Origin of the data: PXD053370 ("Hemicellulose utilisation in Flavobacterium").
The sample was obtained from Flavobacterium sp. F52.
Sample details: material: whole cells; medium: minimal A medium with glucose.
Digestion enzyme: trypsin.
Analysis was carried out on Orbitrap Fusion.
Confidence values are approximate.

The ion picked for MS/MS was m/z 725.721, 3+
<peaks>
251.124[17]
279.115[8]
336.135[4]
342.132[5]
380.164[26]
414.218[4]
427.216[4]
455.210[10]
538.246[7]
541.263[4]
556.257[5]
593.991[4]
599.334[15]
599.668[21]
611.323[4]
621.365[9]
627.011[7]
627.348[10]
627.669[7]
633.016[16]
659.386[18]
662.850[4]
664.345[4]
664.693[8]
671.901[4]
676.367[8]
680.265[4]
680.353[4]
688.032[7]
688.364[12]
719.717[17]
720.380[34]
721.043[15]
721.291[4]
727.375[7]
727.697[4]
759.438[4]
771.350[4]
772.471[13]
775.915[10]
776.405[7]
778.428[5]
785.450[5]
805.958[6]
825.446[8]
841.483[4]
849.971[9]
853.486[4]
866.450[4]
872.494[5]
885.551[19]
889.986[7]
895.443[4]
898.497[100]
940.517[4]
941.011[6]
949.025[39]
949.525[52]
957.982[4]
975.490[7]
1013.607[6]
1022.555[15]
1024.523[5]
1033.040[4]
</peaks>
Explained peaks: 279.115 b2, 380.164 b3, 455.210 int. PEDI, 556.257 int. PEDIT, 599.334 y15^3, 599.668 y15^3 M+1, 633.016 y16^3, 659.386 y5, 719.717 p-H2O^3, 772.471 y6, 785.450 y13^2, 849.971 y14^2, 885.551 y7, 889.986 y15-NH3^2, 898.497 y15^2, 940.517 y16-NH3^2, 941.011 y16-NH3^2 M+1, 949.025 y16^2, 949.525 y16^2 M+1, 1013.607 y8, 1022.555 y17^2
Proposed peptide: MFTPEDITNLQLIYHLVK
Est. probability: 99%
Modifications: none
Chemical formula: C101H159N23O28S
Theoretical neutral mass: 2174.1446 Da
Explained intensity: 59%
Backbone bonds with an ion: 9 of 17
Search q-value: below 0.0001
Precursor neutral mass: 2174.141 Da
Order not fixed by the main ion series: D6-L10, Y14-K18